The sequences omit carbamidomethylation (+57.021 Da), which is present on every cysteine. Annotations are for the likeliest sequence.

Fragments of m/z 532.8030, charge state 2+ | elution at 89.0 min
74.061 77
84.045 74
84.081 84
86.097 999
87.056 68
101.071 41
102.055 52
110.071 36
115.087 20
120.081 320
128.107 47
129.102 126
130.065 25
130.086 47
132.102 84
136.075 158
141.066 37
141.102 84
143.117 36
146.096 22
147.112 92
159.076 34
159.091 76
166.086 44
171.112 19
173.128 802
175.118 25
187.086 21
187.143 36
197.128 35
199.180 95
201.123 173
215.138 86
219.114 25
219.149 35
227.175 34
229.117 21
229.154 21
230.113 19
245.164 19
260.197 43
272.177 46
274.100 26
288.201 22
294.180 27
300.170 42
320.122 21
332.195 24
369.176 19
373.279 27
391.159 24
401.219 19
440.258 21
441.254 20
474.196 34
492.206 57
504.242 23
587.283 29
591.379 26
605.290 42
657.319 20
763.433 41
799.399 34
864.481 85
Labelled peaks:
- immonium T, 74.061
- immonium K-17, 84.081
- immonium L/I, 86.097
- immonium F, 120.081
- y1-18, 129.102
- y1-17, 130.086
- int. TG-18, 141.066
- y1, 147.112
- int. TG, 159.076
- a2, 173.128
- int. IT-28, 187.143
- int. IT-18, 197.128
- int. LI-28, 199.180
- b2, 201.123
- int. IT, 215.138
- int. FA, 219.114
- int. LI, 227.175
- y2, 260.197
- int. GDF, 320.122
- int. FAL, 332.195
- y3, 373.279
- int. GDFA, 391.159
- y5, 591.379
- y7, 763.433
- y8, 864.481
Proposed peptide: SITGDFALIK
Estimated confidence: 99%
Elemental formula: C49H81N11O15
Mass error: +0.1 ppm
Bond coverage: 6 of 9
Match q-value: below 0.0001
Protein match: Succinyl-CoA:3-ketoacid-coenzyme A transferase (oxct1a, Q6AZB2)
Position in protein: 209-218
Organism: Danio rerio
Precursor neutral mass: 1063.591 Da
Order not shown by the fragments: S1-I2, G4-D5, F6-A7

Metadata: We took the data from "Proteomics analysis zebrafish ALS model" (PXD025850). The specimen is from Danio rerio. Recorded for this sample: material: whole larvae; time: 6 days post fertilization. The protease here was trypsin. The measurements were made on Q Exactive.